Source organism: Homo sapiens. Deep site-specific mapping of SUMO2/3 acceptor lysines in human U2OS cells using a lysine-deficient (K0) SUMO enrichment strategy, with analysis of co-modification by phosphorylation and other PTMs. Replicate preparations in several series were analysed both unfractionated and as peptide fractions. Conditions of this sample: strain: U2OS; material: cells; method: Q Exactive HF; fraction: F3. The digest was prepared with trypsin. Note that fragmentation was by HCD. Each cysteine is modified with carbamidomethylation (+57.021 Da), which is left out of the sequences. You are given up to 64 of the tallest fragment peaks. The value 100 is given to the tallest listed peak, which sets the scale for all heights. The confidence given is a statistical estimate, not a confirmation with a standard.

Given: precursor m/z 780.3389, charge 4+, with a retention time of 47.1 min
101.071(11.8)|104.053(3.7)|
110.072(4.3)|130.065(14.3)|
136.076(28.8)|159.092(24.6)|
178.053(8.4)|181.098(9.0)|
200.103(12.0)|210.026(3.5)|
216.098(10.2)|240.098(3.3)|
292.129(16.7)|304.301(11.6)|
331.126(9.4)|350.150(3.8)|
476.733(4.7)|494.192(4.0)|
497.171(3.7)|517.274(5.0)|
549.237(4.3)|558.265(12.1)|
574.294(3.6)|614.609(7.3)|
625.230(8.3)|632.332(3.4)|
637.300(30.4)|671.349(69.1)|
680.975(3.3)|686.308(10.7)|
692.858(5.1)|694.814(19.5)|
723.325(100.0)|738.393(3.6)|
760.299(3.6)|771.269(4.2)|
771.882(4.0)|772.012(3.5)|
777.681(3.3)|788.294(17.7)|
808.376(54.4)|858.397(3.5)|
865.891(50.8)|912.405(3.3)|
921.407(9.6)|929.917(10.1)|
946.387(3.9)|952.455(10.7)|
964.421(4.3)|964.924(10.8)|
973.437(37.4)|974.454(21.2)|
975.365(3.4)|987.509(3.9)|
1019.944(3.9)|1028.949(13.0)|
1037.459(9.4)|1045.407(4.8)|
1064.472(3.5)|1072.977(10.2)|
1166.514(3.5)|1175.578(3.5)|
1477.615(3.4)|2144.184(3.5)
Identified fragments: y5 at 517.274 | y6 at 574.294 | y7 at 671.349 | y10 at 952.455 | y10^2 at 476.733 | y11^2 at 558.265 | y13^2 at 637.300 | y14^2 at 694.814 | y15^2 at 723.325 | y17^2 at 808.376 | y18^2 at 865.891 | y19^2 at 929.917 | y20^2 at 973.437 | y21^2 at 1037.459 | y22^2 at 1072.977 | y23^3 at 777.681 | b2 at 292.129 | b4 at 494.192 | b5 at 625.230 | b6 at 788.294 | b8 at 1045.407 | y19-NH3^2 at 921.407 | y20-H2O^2 at 964.421 | y20-NH3^2 at 964.924 | y21-NH3^2 at 1028.949 | y22-NH3^2 at 1064.472 | b6-NH3 at 771.269 | a6 at 760.299 | int AQ at 200.103 | int QS at 216.098 | int QSD at 331.126 | int YW at 350.150 | int SDMY at 497.171 | imm Q at 101.071 | imm M at 104.053 | imm H at 110.072 | imm Y at 136.076 | imm W at 159.092
Putative peptide: YQSDMYWAQSQDGLGDSAYGSHPGPASSR [0.99]
Calculated monoisotopic mass: 3117.3159 Da; Cleavages seen: 18 of 28; Protein match: Prickle-like protein 1 (PRICKLE1, Q96MT3); Position in protein: 467-495; Organism: Homo sapiens; Observed mass: 3117.326 Da